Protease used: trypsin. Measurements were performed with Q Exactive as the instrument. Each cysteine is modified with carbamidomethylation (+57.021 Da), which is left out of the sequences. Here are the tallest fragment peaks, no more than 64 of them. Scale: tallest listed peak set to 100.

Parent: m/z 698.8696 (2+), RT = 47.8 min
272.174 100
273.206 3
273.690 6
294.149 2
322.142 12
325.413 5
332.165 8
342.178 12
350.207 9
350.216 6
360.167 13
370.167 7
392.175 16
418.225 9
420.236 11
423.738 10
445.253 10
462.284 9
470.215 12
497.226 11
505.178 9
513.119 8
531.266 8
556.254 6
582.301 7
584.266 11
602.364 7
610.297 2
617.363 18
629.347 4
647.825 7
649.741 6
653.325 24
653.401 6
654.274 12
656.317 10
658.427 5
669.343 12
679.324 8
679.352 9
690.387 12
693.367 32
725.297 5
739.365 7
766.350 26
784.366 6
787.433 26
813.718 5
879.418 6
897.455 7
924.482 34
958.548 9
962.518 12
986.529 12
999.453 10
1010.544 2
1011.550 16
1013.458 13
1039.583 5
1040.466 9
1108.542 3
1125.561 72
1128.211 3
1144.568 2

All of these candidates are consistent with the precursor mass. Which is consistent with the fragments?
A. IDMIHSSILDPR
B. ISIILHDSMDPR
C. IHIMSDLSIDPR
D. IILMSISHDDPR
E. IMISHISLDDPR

Answer: A

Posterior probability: 99%
Marked peaks:
- y2 +PR, 272.174
- y7, 787.433
- y8 +H, 924.482
- b5, 610.297
- b7 +SS, 784.366
- b8 +I, 897.455
- b9 +L, 1010.544
- b10 +D, 1125.561
- y3-NH3, 370.167
- b6-H2O, 679.324
- b7-H2O, 766.350
- a3, 332.165